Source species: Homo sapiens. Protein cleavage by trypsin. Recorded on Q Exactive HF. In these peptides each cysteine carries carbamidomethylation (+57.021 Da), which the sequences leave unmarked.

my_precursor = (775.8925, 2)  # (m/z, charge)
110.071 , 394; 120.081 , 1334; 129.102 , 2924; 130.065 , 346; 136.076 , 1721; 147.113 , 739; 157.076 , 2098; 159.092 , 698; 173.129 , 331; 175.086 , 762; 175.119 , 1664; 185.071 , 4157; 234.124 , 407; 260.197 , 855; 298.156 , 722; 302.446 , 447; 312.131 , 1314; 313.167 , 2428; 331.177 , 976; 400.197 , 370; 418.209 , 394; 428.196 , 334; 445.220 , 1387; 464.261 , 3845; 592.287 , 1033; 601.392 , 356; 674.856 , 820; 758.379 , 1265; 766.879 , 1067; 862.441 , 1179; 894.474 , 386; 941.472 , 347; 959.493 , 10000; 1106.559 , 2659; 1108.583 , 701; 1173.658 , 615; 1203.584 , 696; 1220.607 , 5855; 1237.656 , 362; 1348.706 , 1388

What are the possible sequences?
W[Oxidation]KNFPSPVDAAFR
Conf.: 90%
Lower-ranked matches: none close

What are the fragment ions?
959.49 y9
1220.61 y11
464.26 y4
1106.56 y10
313.17 b2-H2O
175.12 y1
1348.71 y12
445.22 b3
120.08 immonium F
758.38 y7-NH3
862.44 y8
766.88 p-H2O^2+
592.29 b4
331.18 b2
674.86 y12^2+
175.09 a1
159.09 immonium W
1203.58 y11-NH3
428.20 b3-NH3

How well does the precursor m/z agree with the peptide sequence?
Using the theoretical m/z of 775.8912, one obtains an error of +1.7 ppm.

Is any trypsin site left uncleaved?
Cleavage was missed after K2, for a total of 1.